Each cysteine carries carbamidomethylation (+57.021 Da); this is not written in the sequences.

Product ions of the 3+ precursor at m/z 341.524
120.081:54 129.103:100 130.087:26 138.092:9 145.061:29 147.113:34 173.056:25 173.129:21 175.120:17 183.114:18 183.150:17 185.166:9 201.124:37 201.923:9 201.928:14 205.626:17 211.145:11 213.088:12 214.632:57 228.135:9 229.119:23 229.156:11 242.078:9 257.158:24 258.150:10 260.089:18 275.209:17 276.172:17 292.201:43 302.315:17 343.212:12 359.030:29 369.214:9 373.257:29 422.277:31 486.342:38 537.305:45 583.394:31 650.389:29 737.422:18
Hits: {"LDGSLDFKK": 0.99}
Monoisotopic mass: 1021.5444 Da
Intensity explained: 46%
Cleavages seen: 7 of 8
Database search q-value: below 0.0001
Species: Bos taurus
Precursor neutral mass: 1021.550 Da
Residues the ladder does not order: L1-D2
Assigned peaks:
120.081 54 F immonium
129.103 100 y1-H2O
130.087 26 y1-NH3
138.092 9 unassigned
145.061 29 unassigned
147.113 34 y1
173.056 25 unassigned
173.129 21 unassigned
175.120 17 unassigned
183.114 18 unassigned
183.150 17 unassigned
185.166 9 unassigned
201.124 37 a2
201.923 9 unassigned
201.928 14 unassigned
205.626 17 unassigned
211.145 11 unassigned
213.088 12 unassigned
214.632 57 unassigned
228.135 9 unassigned
229.119 23 b2
229.156 11 unassigned
242.078 9 DGS-H2O internal
257.158 24 unassigned
258.150 10 unassigned
260.089 18 DGS internal
275.209 17 y2
276.172 17 unassigned
292.201 43 unassigned
302.315 17 unassigned
343.212 12 unassigned
359.030 29 unassigned
369.214 9 y6++
373.257 29 unassigned
422.277 31 y3
486.342 38 unassigned
537.305 45 y4
583.394 31 unassigned
650.389 29 y5
737.422 18 y6

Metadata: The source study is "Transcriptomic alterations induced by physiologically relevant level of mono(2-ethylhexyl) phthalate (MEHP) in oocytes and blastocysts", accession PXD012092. The sample was sourced from Bos taurus. Sample details: material: in vitro matured oocytes (pool of 200). Peptides were generated by digestion with trypsin. Instrument used: Q Exactive.